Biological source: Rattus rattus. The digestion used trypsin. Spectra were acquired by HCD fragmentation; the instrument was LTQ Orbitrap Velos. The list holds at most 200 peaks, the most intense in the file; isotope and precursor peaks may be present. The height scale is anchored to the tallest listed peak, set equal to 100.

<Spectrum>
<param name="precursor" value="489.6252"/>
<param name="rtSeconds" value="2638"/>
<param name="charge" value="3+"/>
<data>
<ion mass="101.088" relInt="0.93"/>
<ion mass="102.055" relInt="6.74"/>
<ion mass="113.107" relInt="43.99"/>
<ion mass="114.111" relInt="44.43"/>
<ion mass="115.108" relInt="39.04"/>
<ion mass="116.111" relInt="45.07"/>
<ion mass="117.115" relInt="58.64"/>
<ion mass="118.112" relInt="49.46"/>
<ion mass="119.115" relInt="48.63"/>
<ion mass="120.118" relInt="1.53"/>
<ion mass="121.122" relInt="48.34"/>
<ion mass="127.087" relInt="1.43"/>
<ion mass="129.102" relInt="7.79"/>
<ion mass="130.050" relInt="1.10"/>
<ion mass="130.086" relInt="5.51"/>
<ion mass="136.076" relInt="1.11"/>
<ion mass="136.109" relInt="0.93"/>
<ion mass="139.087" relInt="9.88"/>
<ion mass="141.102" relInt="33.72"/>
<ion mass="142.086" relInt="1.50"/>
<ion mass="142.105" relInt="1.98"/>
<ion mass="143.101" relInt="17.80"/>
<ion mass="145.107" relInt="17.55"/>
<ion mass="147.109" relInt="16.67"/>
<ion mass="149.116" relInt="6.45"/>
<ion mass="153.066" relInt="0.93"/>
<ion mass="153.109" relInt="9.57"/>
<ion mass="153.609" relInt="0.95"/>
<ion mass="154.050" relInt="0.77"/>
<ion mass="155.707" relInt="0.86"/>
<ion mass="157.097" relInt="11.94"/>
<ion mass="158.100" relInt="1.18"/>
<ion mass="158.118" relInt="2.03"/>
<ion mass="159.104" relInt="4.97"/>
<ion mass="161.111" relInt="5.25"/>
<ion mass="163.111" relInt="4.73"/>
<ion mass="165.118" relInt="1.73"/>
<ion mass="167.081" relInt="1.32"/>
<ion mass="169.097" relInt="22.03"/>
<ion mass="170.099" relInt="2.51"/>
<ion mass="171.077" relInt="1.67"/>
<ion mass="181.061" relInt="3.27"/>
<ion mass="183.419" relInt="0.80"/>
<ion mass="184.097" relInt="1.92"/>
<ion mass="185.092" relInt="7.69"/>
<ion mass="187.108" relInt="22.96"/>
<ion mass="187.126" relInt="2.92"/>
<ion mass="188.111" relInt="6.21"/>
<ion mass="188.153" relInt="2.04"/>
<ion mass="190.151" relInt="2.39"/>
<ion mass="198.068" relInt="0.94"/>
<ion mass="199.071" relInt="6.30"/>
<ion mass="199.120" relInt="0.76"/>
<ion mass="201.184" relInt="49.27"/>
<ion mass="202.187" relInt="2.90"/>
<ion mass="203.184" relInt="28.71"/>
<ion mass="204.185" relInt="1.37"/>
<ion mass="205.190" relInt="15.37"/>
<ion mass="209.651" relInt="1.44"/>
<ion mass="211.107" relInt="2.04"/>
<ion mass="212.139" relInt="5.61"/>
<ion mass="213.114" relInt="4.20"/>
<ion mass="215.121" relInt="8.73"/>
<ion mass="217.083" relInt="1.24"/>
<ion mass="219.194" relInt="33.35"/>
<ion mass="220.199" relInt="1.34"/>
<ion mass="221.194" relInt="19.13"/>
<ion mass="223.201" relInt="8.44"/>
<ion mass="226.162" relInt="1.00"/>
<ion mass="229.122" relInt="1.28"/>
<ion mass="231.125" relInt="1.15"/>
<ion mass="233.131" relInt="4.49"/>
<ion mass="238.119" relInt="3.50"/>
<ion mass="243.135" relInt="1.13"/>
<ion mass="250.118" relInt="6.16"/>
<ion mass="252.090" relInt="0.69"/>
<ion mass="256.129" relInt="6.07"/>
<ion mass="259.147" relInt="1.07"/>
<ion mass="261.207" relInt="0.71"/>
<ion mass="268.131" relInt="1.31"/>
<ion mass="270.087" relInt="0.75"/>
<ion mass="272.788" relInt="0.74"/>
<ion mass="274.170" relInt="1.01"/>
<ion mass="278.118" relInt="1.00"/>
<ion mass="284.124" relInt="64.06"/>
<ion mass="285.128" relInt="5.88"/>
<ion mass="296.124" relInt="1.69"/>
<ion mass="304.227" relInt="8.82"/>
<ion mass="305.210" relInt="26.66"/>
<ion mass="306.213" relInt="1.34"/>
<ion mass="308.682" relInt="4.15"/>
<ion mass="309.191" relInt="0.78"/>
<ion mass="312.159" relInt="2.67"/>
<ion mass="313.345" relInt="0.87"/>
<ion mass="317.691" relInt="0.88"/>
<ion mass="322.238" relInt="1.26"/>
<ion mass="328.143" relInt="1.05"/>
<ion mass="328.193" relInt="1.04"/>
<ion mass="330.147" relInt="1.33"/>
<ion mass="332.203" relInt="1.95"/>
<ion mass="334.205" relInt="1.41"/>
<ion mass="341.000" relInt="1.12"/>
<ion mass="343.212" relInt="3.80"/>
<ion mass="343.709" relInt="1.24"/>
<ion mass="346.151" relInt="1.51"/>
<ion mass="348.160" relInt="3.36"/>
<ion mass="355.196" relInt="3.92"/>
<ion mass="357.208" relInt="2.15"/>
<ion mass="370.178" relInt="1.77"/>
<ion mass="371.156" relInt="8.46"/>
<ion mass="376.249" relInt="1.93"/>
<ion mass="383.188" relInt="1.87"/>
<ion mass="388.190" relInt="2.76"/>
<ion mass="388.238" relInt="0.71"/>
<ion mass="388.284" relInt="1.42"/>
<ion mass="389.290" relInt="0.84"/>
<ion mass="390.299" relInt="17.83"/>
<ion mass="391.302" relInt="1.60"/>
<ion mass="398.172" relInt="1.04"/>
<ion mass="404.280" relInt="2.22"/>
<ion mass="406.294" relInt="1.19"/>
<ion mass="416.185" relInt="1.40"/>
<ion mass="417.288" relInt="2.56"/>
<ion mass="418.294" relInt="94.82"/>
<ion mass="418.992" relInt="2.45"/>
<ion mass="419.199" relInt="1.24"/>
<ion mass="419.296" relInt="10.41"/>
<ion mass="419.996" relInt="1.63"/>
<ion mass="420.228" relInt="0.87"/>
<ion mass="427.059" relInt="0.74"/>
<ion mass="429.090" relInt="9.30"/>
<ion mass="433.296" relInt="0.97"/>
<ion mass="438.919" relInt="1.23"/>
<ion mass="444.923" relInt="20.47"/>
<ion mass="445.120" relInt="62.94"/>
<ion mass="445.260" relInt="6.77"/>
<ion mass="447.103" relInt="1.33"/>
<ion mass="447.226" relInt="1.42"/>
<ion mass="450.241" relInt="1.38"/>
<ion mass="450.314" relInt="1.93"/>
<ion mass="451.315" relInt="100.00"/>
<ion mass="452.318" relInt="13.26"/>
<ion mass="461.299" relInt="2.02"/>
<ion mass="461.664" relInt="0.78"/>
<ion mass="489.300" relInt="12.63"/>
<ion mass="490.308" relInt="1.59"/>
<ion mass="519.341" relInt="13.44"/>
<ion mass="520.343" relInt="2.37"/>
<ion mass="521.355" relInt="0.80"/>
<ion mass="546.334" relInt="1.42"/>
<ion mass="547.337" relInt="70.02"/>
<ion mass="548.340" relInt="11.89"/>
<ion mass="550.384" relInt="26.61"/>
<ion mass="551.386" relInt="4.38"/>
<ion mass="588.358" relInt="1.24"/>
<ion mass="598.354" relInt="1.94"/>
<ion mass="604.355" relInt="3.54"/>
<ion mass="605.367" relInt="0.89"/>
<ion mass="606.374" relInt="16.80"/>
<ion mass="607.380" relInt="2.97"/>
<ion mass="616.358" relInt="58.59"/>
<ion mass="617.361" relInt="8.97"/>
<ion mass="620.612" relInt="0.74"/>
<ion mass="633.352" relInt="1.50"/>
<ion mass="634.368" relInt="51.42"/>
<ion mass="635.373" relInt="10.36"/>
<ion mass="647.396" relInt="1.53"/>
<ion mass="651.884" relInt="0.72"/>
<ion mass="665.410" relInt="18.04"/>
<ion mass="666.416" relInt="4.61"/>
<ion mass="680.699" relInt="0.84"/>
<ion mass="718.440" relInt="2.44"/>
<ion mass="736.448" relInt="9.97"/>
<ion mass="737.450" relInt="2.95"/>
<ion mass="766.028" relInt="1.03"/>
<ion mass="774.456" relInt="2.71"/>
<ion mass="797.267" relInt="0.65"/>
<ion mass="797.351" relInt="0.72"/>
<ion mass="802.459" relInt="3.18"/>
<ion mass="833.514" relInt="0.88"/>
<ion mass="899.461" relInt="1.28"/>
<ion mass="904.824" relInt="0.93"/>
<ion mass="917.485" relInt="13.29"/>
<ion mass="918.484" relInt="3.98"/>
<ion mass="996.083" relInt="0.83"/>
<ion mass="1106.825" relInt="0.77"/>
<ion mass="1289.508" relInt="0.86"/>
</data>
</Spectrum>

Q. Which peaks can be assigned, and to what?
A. 451.32 (y1), 226.16 (y1 2+), 550.38 (y2), 665.41 (y3), 736.45 (y4), 418.29 (b1), 547.34 (b2), 634.37 (b3), 802.46 (b5), 917.49 (b6), 647.40 (y3-H2O), 718.44 (y4-H2O), 616.36 (b3-H2O), 390.30 (a1), 519.34 (a2), 606.37 (a3), 774.46 (a5), 141.10 (int. PA-CO), 157.10 (int. SP-CO), 167.08 (int. SP-H2O), 169.10 (int. PA), 185.09 (int. SP), 199.07 (int. ES-H2O), 217.08 (int. ES), 238.12 (int. SPA-H2O), 256.13 (int. SPA), 284.12 (int. PAD), 371.16 (int. SPAD), 383.19 (int. PADV), 102.06 (Imm-E), 305.21 (whole tag), 113.11 (reporter), 114.11 (reporter), 115.11 (reporter), 116.11 (reporter), 117.12 (reporter), 118.11 (reporter), 119.12 (reporter), 120.12 (reporter), 121.12 (reporter), 142.11 (int. PA-CO isotope), 158.10 (int. SP-CO isotope), 170.10 (int. PA isotope), 285.13 (int. PAD isotope), 306.21 (whole tag isotope), 391.30 (a1 isotope), 419.30 (b1 isotope), 452.32 (y1 isotope), 520.34 (a2 isotope), 521.36 (a2 2nd isotope), 548.34 (b2 isotope), 551.39 (y2 isotope), 607.38 (a3 isotope), 617.36 (b3-H2O isotope), 635.37 (b3 isotope), 666.42 (y3 isotope), 737.45 (y4 isotope), 918.48 (b6 isotope)

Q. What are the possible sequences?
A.
1. (itraq8)-LESPADVK(itraq8)	0.99

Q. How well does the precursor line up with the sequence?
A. The mass error is -4.4 ppm, as the calculated m/z is 489.6273.

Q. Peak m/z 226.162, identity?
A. Identity of m/z 226.162: y1 2+ - the last residue (K), charge 2+.

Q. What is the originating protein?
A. Neurobeachin-like 2 (Nbeal2, A0A8I6A0G8, Rattus norvegicus), residues 2246 to 2253.

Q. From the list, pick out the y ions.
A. y1, y2, y3 and y4.